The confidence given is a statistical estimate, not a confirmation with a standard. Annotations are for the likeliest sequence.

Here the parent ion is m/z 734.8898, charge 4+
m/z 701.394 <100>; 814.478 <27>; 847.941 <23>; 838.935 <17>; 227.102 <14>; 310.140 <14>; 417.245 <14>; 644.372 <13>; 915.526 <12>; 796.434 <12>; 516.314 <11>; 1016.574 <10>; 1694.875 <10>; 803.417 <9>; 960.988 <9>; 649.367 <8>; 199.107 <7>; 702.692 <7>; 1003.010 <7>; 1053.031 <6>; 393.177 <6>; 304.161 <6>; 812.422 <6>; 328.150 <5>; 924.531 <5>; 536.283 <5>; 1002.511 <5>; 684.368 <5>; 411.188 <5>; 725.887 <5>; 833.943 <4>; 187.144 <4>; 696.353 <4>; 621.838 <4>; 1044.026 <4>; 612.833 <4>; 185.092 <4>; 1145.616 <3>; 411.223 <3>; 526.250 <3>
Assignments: y2+ +ER (304.161), y3+ +L (417.245), y4+ +V (516.314), y5+ +Q (644.372), y6+ +G (701.394), y7+ +L (814.478), y8+ +T (915.526), y9+ +T (1016.574), y10+ +E (1145.616), y11++ +P (621.838), b5+ (536.283), b6+ +I (649.367), b7+ +F (796.434), b8+ +K (924.531), b15++ (812.422), b16+ +A (1694.875), b16++ (847.941), b18++ +PE (960.988), y6-NH3+ (684.368), y11-H2O++ (612.833), b15-H2O++ (803.417), b16-H2O++ (838.935), b19-H2O++ (1002.511), b20-H2O++ (1053.031), internal-PE-CO (199.107), internal-PE (227.102), internal-PET-H2O (310.140), internal-PET (328.150), internal-PVVD (411.223), internal-PVVDD (526.250), b19-H2O++ 13C (1003.010)
Likeliest peptide: GLLDHIFKPVVDDSSAPETTLGQVLER, 99%
Mods: none; Elemental formula: C130H210N34O43; Precursor error: +0.3 ppm; Explained intensity: 90%; Backbone bonds with an ion: 15 of 26; Protein's organism: Chaetomium thermophilum

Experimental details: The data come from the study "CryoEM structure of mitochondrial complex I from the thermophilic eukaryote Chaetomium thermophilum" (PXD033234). In terms of species, the sample is from Thermochaetoides thermophila. Conditions of this sample: material: purified mitochondrial complex I. Proteins were proteolysed with trypsin. Acquired on Orbitrap Fusion Lumos with HCD.